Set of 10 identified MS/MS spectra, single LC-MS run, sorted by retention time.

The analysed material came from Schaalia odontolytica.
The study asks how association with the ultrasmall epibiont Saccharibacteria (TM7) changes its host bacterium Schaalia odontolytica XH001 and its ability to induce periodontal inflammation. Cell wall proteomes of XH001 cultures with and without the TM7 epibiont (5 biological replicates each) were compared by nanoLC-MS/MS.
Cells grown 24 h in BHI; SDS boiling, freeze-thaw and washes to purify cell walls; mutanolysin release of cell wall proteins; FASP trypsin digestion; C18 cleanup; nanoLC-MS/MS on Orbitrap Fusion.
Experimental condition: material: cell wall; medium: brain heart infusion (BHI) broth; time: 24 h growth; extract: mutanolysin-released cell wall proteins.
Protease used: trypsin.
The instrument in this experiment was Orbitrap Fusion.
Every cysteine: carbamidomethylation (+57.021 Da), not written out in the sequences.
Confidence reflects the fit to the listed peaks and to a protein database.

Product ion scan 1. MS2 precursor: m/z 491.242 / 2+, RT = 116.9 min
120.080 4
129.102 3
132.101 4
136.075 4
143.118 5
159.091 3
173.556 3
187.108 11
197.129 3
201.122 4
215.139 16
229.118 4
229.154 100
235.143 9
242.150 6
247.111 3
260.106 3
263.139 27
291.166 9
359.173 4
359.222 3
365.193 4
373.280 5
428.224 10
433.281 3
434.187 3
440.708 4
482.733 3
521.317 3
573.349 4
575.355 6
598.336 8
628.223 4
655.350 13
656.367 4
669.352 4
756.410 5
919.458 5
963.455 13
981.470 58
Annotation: 291.166 -> y3 +GSK; 428.224 -> y4 +H; 598.336 -> y6 +GI; 655.350 -> y7 +G; 129.102 -> y1-H2O; 981.470 -> precursor
Possible sequences: {"[Gln->pyro-Glu]-QNTGGIHGSK": "90%"}
PTMs: cyclisation to pyroglutamate on the N-terminus
Molecular formula: C40H64N14O15
Monoisotopic mass: 980.4676 Da
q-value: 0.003

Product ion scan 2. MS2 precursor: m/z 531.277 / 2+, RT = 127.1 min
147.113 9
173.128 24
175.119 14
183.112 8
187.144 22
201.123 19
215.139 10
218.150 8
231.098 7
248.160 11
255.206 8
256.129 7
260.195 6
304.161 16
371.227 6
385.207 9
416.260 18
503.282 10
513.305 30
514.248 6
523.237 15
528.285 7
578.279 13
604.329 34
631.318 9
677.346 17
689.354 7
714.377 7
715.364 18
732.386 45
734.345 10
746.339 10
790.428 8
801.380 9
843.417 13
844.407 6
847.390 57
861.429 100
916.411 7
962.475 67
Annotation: 147.113 -> y1 +K; 260.195 -> y2 +L; 503.282 -> y4 +DQ; 604.329 -> y5 +T; 732.386 -> y6 +Q; 861.429 -> y7 +E; 962.475 -> y8 +T; 201.123 -> b2 +VT; 371.227 -> y3-NH3; 714.377 -> y6-H2O; 715.364 -> y6-NH3; 843.417 -> y7-H2O; 844.407 -> y7-NH3; 183.112 -> b2-H2O; 173.128 -> a2; 231.098 -> int. TE
Possible sequences: {"VTEQTDQLK": "99%"}
PTMs: none
Molecular formula: C44H76N12O18
Monoisotopic mass: 1060.5401 Da
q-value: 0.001

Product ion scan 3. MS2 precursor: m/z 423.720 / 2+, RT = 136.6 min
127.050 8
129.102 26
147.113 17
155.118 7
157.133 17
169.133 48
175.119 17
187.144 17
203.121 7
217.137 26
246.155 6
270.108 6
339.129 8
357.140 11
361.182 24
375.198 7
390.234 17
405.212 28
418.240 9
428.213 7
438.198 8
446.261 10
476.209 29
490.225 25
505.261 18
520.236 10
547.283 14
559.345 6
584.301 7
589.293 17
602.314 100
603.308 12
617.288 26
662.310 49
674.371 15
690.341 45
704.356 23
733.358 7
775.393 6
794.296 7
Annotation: 175.119 -> y1 +R; 246.155 -> y2 +A; 375.198 -> y3 +E; 490.225 -> y4 +D; 603.308 -> y5 +L; 704.356 -> y6 +T; 775.393 -> y7 +A
Possible sequences: {"AATLDEAR": "90%"}
PTMs: none
Molecular formula: C34H59N11O14
Monoisotopic mass: 845.4243 Da
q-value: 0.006

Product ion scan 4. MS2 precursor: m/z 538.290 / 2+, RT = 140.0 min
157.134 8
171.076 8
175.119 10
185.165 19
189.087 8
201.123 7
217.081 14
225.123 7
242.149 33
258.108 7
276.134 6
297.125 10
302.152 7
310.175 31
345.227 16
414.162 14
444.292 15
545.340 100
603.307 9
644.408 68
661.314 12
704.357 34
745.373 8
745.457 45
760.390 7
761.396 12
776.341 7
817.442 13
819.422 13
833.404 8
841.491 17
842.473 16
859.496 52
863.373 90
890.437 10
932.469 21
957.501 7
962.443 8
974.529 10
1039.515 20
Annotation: 175.119 -> y1 +R; 345.227 -> y3 +GL; 444.292 -> y4 +V; 545.340 -> y5 +T; 644.408 -> y6 +V; 745.457 -> y7 +T; 859.496 -> y8 +N; 974.529 -> y9 +D; 217.081 -> b2 +TD; 841.491 -> y8-H2O; 842.473 -> y8-NH3; 957.501 -> y9-NH3; 414.162 -> b4-H2O; 189.087 -> a2; 201.123 -> int. TV
Possible sequences: {"TDNTVTVGLR": "99%"}
PTMs: none
Molecular formula: C44H78N14O17
Monoisotopic mass: 1074.5669 Da
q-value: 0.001

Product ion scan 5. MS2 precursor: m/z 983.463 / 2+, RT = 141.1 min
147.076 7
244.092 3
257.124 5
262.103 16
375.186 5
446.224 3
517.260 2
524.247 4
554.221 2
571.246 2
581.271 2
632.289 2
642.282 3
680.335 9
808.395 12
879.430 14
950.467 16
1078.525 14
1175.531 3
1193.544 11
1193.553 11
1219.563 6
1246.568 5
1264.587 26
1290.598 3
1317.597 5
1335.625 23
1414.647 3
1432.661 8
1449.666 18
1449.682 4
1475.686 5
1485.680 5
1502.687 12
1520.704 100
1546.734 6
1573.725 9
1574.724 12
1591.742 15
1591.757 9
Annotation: 147.076 -> y1 +Q; 262.103 -> y2 +D; 375.186 -> y3 +I; 446.224 -> y4 +A; 517.260 -> y5 +A; 524.247 -> b5; 581.271 -> b6 +G; 680.335 -> b7 +V; 808.395 -> b8 +Q; 879.430 -> b9 +A; 950.467 -> b10 +A; 1078.525 -> b11 +Q; 1193.553 -> b12 +D; 1264.587 -> b13 +A; 1335.625 -> b14 +A; 1449.666 -> b15 +N; 1520.704 -> b16 +A; 1591.742 -> b17 +A; 244.092 -> y2-H2O; 1175.531 -> b12-H2O; 1246.568 -> b13-H2O; 1502.687 -> b16-H2O; 1573.725 -> b17-H2O; 1574.724 -> b17-NH3; 257.124 -> int. AAN
Possible sequences: {"TGVHEGVQAAQDAANAAIDQ": "99%"}
PTMs: none
Molecular formula: C80H128N26O32
Monoisotopic mass: 1964.9188 Da
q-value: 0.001

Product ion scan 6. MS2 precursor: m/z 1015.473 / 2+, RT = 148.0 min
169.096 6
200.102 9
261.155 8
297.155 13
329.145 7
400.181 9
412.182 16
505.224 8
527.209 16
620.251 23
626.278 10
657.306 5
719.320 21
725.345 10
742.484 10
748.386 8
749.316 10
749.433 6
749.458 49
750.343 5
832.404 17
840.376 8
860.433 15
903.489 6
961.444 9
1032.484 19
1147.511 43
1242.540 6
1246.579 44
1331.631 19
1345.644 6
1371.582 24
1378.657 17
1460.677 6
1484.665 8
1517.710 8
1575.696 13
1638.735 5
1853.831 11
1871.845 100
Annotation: 860.433 -> y8; 1331.631 -> y13; 200.102 -> b2 +AQ; 329.145 -> b3 +E; 400.181 -> b4 +A; 657.306 -> y13-H2O++; 750.343 -> y15-H2O++
Possible sequences: {"AQEAIDAGADEVGGDELIEK": "90%"}
PTMs: none
Molecular formula: C84H136N22O36
Monoisotopic mass: 2028.9488 Da
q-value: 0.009

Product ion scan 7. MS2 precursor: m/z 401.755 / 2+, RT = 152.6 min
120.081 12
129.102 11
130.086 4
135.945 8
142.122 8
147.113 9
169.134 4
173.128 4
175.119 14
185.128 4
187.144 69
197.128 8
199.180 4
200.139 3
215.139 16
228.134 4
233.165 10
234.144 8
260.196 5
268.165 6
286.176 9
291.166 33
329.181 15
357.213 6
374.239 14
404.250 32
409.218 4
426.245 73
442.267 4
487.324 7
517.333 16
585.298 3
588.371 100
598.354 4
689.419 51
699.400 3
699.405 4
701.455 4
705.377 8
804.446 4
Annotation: 147.113 -> y1 +K; 234.144 -> y2 +S; 291.166 -> y3 +G; 404.250 -> y4 +I; 517.333 -> y5 +L; 588.371 -> y6 +A; 689.419 -> y7 +T; 215.139 -> b2 +LT; 286.176 -> b3 +A; 129.102 -> y1-H2O; 130.086 -> y1-NH3; 197.128 -> b2-H2O; 268.165 -> b3-H2O; 187.144 -> a2; 185.128 -> int. AL
Possible sequences: {"LTALIGSK": "99%"}
PTMs: none
Molecular formula: C36H67N9O11
Monoisotopic mass: 801.4960 Da
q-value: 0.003

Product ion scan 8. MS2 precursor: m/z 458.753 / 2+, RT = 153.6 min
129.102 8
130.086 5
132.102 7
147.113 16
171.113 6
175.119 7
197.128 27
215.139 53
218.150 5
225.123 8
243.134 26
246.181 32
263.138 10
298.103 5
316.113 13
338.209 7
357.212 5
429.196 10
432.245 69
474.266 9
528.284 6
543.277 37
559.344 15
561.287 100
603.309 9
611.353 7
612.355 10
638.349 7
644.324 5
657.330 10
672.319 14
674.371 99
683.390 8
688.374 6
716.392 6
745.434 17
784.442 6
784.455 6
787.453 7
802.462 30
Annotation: 147.113 -> y1 +K; 246.181 -> y2 +V; 432.245 -> y4 +GE; 561.287 -> y5 +E; 674.371 -> y6 +L; 787.453 -> y7 +L; 243.134 -> b2 +EL; 129.102 -> y1-H2O; 130.086 -> y1-NH3; 357.212 -> y3-H2O; 543.277 -> y5-H2O; 225.123 -> b2-H2O; 338.209 -> b3-H2O; 215.139 -> a2; 298.103 -> int. EGE-H2O; 316.113 -> int. EGE; 429.196 -> int. LEGE
Possible sequences: {"ELLEGEVK": "99%"}
PTMs: none
Molecular formula: C40H69N9O15
Monoisotopic mass: 915.4913 Da
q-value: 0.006

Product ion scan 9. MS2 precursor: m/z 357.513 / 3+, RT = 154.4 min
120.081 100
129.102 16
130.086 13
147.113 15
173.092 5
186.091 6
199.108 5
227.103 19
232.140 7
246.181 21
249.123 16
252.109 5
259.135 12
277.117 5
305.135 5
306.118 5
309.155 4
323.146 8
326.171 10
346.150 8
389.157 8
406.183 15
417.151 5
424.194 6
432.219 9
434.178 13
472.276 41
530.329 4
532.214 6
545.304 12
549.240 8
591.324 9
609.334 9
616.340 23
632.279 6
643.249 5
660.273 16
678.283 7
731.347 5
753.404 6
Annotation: 232.140 -> y2 +GR; 432.219 -> y4 +AE; 545.304 -> y5 +I; 616.340 -> y6 +A; 753.404 -> y7 +H
Possible sequences: {"TDTHAIAEGR": "90%"}
PTMs: none
Molecular formula: C43H71N15O17
Monoisotopic mass: 1069.5152 Da
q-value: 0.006

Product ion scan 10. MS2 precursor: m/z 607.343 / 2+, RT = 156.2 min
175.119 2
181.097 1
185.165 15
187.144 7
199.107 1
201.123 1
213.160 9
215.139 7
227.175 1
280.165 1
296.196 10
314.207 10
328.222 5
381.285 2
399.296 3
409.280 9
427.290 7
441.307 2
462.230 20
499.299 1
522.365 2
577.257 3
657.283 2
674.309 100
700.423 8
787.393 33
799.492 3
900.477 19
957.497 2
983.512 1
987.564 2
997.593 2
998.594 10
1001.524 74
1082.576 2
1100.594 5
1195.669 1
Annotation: 175.119 -> y1 +R; 462.230 -> y4 +TGE; 577.257 -> y5 +D; 674.309 -> y6 +P; 787.393 -> y7 +L; 900.477 -> y8 +L; 1001.524 -> y9 +T; 1100.594 -> y10 +V; 213.160 -> b2 +IV; 314.207 -> b3 +T; 427.290 -> b4 +L; 657.283 -> y6-NH3; 983.512 -> y9-H2O; 1082.576 -> y10-H2O; 296.196 -> b3-H2O; 409.280 -> b4-H2O; 522.365 -> b5-H2O; 185.165 -> a2; 399.296 -> a4; 187.144 -> int. TL-CO; 201.123 -> int. VT; 215.139 -> int. TL; 227.175 -> int. LL; 328.222 -> int. TLL
Possible sequences: {"IVTLLPDTGER": "99%"}
PTMs: none
Molecular formula: C53H92N14O18
Monoisotopic mass: 1212.6714 Da
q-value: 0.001